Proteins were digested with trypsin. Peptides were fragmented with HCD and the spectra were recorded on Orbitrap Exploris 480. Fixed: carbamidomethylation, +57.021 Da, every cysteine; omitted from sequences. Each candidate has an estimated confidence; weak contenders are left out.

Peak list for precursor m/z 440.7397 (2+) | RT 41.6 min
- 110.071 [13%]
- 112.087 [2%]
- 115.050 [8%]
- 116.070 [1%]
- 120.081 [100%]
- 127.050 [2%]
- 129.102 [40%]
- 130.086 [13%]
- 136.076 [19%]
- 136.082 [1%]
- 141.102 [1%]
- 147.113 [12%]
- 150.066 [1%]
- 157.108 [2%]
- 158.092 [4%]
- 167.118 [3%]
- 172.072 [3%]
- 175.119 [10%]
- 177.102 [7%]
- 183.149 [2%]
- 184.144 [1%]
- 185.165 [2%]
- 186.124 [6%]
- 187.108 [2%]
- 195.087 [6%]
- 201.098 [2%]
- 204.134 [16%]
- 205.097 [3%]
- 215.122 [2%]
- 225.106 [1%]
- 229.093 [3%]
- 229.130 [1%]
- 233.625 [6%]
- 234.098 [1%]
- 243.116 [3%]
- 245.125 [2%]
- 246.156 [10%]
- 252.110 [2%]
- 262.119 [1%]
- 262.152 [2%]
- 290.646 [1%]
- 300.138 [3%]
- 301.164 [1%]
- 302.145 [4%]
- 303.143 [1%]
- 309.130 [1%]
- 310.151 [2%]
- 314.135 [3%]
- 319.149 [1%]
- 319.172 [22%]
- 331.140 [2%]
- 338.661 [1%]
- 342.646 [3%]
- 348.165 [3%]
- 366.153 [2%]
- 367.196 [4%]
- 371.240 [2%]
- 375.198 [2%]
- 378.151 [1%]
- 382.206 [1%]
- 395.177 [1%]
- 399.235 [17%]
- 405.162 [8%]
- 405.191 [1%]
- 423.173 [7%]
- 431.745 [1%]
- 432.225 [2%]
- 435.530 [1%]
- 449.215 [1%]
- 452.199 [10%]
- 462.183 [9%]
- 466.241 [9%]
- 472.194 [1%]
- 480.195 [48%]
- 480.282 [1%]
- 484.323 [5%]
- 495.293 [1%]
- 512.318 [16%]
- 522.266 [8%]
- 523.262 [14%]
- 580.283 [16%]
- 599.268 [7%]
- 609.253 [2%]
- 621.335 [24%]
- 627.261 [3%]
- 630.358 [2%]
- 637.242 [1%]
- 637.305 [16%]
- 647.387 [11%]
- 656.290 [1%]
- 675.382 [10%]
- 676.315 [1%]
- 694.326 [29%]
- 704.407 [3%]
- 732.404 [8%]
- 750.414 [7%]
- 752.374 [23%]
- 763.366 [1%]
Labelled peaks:
m/z 112.087: imm R-NH3
m/z 120.081: imm F
m/z 157.108: y1-H2O
m/z 158.092: y1-NH3
m/z 175.119: y1
m/z 229.130: y2-NH3
m/z 243.116: b2-NH3
m/z 246.156: y2
m/z 375.198: y3
m/z 432.225: prec-NH3^2
m/z 522.266: y4
m/z 621.335: y5
m/z 752.374: y6
Ranked matches:
- KMVFEAR (99%)
Modifications: none | Elemental formula: C39H65N11O10S | Theoretical neutral mass: 879.4637 Da | Error: +1.3 ppm | Explained intensity: 27% | Cleavages seen: 6 of 6 | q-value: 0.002 | Observed mass: 879.465 Da | Order not fixed by the main ion series: none
Probably co-isolated: HGGGGGGFGGGGFGSR, charge 3, m/z 440.87; its peaks: b2 195.087, b3 252.110, y2 262.152, b4 309.130, y3 319.172, b5 366.153, b6 423.173, y4 466.241, b7 480.195, y5 523.262, y6 580.283, b8 627.261, y7 637.305, y8 694.326